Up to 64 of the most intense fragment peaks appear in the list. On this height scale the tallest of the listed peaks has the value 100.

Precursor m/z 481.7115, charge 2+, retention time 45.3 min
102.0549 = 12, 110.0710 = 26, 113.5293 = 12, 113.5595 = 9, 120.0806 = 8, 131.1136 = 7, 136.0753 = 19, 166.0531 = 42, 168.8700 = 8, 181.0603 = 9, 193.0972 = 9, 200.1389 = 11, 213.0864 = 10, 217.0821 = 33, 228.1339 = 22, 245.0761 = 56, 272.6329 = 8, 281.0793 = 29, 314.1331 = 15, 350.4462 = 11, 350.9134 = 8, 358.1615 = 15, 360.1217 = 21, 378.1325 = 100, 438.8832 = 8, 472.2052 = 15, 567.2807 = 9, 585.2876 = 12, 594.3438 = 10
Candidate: DEINLPDM(ox)
Confidence: almost certain, 99%
Modified residues: oxidation on M8 | Elemental formula: C39H63N9O17S | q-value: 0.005 | Protein's organism: Homo sapiens
Fragment assignments: y(1) = 166.05 | y(2) = 281.08 | y(3) = 378.13 | b(2) = 245.08 | b(3) = 358.16 | b(4) = 472.21 | b(5) = 585.29 | y(3)-CH4SO = 314.13 | y(3)-H2O = 360.12 | b(5)-H2O = 567.28 | a(2) = 217.08 | int. IN-CO = 200.14 | int. PD = 213.09 | int. IN = 228.13 | E immonium = 102.05

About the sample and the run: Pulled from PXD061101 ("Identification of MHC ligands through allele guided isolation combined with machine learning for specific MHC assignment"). The sample was obtained from Homo sapiens. The peptides were not produced by a protease digestion step. The instrument was Q Exactive, and the fragmentation method was HCD.